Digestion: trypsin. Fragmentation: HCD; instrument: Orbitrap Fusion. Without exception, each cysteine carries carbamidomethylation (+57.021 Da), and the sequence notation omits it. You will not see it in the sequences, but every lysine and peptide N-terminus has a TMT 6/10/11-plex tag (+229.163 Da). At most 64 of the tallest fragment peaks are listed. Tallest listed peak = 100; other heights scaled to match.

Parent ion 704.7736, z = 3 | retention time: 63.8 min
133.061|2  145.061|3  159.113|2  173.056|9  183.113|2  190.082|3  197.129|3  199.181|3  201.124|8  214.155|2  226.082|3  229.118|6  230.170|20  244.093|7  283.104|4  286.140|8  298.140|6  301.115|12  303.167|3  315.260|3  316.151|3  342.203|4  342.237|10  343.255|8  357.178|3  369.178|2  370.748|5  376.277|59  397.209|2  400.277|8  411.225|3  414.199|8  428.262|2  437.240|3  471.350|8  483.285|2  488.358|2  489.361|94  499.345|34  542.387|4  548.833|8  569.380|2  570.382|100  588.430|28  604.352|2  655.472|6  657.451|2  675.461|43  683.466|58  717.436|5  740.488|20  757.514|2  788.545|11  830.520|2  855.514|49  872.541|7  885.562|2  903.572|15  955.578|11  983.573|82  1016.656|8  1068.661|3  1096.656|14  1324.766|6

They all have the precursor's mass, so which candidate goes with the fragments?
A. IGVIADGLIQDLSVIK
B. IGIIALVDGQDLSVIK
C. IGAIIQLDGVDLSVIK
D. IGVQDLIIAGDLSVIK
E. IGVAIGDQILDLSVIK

E, namely IGVAIGDQILDLSVIK.

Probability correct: 99%
Ion assignments: 145.061: internal GD-CO; 173.056: internal GD; 183.113: internal LS-H2O; 201.124: internal LS; 229.118: internal LD; 230.170: whole tag; 244.093: internal DQ; 286.140: internal IGD; 298.140: internal DLS-H2O; 301.115: internal GDQ; 315.260: a1; 316.151: internal DLS; 342.203: internal ILD; 343.255: b1; 357.178: internal DQI; 376.277: y1; 400.277: b2; 414.199: internal IGDQ; 471.350: a3; 489.361: y2; 499.345: b3; 542.387: a4; 570.382: b4; 588.430: y3; 655.472: a5; 657.451: y4-H2O; 675.461: y4; 683.466: b5; 740.488: b6; 788.545: y5; 855.514: b7; 885.562: y6-H2O; 903.572: y6; 955.578: a8; 983.573: b8; 1016.656: y7; 1068.661: a9; 1096.656: b9; 1324.766: b11